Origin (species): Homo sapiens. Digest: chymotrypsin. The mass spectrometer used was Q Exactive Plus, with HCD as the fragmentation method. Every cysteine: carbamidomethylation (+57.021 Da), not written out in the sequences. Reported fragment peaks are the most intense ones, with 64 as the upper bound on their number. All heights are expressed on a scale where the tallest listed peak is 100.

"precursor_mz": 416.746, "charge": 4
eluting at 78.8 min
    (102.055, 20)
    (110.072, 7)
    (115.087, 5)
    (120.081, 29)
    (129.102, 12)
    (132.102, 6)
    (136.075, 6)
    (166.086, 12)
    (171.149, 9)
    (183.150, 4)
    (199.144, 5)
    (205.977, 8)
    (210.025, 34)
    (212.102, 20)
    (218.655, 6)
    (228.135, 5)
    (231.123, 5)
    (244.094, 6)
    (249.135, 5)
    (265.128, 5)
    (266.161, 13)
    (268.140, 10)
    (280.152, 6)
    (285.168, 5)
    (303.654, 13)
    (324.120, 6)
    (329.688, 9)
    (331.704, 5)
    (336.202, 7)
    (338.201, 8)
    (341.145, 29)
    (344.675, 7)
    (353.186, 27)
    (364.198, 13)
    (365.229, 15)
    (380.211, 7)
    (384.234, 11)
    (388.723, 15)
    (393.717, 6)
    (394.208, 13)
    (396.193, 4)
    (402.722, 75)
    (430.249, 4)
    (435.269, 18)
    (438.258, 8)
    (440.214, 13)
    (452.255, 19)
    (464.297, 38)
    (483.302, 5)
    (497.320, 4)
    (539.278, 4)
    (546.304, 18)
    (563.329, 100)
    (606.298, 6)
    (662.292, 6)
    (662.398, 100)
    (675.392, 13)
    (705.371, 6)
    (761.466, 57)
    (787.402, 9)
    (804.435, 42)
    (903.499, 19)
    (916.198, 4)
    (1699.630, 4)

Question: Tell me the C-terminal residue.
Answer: Phenylalanine (F)

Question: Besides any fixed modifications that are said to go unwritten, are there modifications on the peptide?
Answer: Nope.

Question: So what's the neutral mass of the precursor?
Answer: Neutral mass: 1662.955 Da; formula: (m/z − 1.00728) × 4.

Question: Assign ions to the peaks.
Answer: 563.329 is y4, 662.398 is y5, 402.722 is b7(2+), 761.466 is y6, 804.435 is b7, 464.297 is b4, 341.145 is internal PNE, 120.081 is immonium F, 212.102 is internal PN, 102.055 is immonium E, 903.499 is b8, 452.255 is b8(2+), 435.269 is y3, 546.304 is y4-NH3, 365.229 is b3, 394.208 is b7-NH3(2+), 440.214 is internal VPNE, 266.161 is b2, 675.392 is b6, 166.086 is y1, 384.234 is internal VQR, 329.688 is b6-NH3(2+), 787.402 is b7-NH3, 171.149 is internal VV-CO, 338.201 is b6(2+), 336.202 is internal HVV, 110.072 is immonium H, 244.094 is internal NE, 393.717 is b7-H2O(2+), 331.704 is y5(2+), 228.135 is internal VQ, 199.144 is internal VV, 285.168 is internal QR, 483.302 is internal VVQR, 249.135 is b2-NH3, 497.320 is internal VQRL, 539.278 is internal PNEVV

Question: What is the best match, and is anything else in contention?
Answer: KHVVPNEVVVQRLF, 99%